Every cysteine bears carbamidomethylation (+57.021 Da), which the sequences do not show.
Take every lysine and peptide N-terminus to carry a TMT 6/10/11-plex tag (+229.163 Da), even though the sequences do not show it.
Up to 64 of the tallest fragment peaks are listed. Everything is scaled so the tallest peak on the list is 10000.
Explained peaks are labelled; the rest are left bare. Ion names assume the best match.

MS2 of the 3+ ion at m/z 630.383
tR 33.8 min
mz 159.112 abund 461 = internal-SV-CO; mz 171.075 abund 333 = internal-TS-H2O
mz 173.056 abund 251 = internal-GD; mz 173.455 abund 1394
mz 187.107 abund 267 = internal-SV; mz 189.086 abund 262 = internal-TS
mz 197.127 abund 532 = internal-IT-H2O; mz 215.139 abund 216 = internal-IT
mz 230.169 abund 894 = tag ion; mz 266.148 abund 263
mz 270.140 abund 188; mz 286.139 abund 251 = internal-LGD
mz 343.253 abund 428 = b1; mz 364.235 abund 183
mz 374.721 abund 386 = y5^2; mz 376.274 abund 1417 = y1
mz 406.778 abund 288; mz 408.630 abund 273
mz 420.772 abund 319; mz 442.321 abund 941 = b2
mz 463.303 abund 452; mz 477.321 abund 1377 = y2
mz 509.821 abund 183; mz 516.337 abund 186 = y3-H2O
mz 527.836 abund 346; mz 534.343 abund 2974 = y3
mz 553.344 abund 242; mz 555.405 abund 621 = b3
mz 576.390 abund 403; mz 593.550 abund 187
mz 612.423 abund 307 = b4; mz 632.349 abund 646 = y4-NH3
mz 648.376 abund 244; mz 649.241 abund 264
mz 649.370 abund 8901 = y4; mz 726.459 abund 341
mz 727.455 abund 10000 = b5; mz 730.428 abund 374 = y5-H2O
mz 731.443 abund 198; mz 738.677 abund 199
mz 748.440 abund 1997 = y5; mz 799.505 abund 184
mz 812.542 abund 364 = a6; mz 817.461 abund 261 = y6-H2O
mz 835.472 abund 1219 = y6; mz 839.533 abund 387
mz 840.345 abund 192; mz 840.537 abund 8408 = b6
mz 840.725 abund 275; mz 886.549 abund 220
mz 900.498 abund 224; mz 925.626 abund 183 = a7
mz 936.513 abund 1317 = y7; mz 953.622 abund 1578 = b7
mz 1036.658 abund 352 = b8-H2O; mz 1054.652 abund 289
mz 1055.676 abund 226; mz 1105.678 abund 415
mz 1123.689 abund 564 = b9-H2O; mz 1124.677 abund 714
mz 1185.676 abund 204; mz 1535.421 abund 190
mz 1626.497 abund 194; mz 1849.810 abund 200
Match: LVLGDIITSVN[Deamidated]GTK (confident)
Mods: deamidation on N11
Molecular formula: C79[13C]8H151N17[15N]2O26
Calculated monoisotopic mass: 1888.1287 Da
Matched intensity: 83%
Backbone bonds with an ion: 13 of 13
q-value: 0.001
Source protein: Protease Do-like 1, chloroplastic (DEGP1, O22609)
Residues: 382-395
Taxon: Arabidopsis thaliana
Observed mass: 1888.127 Da
Order taken from the database: none

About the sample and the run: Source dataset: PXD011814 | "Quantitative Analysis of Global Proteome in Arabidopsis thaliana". The sample under study is from Arabidopsis thaliana. Liquid nitrogen grinding, urea lysis, TCA precipitation, trypsin digestion, TMT 6-plex labelling, high pH RP-HPLC into 18 fractions, nanoLC-MS/MS on Q Exactive with EASY-nLC 1000. Sample details: material: seedling. Digestion protease: trypsin. The fragmentation method was HCD, and the measurements were made on Q Exactive.